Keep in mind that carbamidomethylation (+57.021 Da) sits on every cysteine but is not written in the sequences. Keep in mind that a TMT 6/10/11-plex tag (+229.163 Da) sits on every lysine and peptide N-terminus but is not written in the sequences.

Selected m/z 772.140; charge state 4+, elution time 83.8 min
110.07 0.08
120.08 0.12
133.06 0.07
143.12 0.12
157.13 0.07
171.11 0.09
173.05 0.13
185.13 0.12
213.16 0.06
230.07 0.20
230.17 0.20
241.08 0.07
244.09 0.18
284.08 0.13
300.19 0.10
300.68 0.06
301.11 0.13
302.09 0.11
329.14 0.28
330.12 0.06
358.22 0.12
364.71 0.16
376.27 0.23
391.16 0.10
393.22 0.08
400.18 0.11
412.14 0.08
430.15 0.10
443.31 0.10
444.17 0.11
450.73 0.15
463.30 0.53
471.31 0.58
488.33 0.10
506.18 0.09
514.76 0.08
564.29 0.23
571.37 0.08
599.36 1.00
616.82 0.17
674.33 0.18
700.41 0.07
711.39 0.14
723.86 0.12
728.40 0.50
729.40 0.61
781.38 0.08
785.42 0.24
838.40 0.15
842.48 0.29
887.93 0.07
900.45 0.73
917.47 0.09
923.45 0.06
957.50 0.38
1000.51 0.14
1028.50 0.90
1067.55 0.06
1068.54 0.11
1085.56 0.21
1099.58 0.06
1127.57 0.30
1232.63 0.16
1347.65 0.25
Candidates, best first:
1. AGLQEGDQVLAVNDVDFQDIEHSK 0.99
Chemical formula: C128[13C]8H215N33[15N]2O46
Cleavages seen: 22 of 23
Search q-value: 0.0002
Observed mass: 3084.531 Da
Order not shown by the fragments: A1-G2
Peak identities: 110.07 immonium H; 120.08 immonium F; 143.12 GL-CO internal; 157.13 LA-CO internal; 171.11 GL internal; 173.05 GD internal; 185.13 LA internal; 213.16 VL internal; 230.07 ND internal; 230.17 intact tag; 244.09 DQ internal; 284.08 EGD-H2O internal; 300.68 y3++; 301.11 GDQ internal; 302.09 EGD internal; 329.14 VND internal; 330.12 DVD internal; 358.22 b2; 376.27 y1; 391.16 DFQ internal; 400.18 GDQV internal; 430.15 QEGD internal; 443.31 a3; 444.17 NDVD internal; 463.30 y2; 471.31 b3; 506.18 DFQD internal; 571.37 a4; 599.36 b4; 616.82 y8++; 674.33 y9++; 700.41 a5; 711.39 y4-H2O; 723.86 y10++; 728.40 b5; 729.40 y4; 781.38 y11++; 785.42 b6; 838.40 y12++; 842.48 y5; 887.93 y13++; 900.45 b7; 923.45 y14++; 957.50 y6; 1000.51 a8; 1028.50 b8; 1067.55 y7-H2O; 1068.54 y7-NH3; 1085.56 y7; 1099.58 a9; 1127.57 b9; 1232.63 y8; 1347.65 y9

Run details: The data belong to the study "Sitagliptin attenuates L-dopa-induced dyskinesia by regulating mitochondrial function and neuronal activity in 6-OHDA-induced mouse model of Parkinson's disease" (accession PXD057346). Species of origin: Mus musculus. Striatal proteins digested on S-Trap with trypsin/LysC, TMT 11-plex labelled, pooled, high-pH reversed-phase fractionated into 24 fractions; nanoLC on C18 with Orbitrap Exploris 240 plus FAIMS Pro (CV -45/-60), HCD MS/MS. Sample details: run type: fraction series; material: striatum; mixed conditions: vehicle + L-dopa and sitagliptin + L-dopa; fraction: fraction 07. Protein cleavage by trypsin. MS instrument: Orbitrap Exploris 240 | fragmentation: HCD.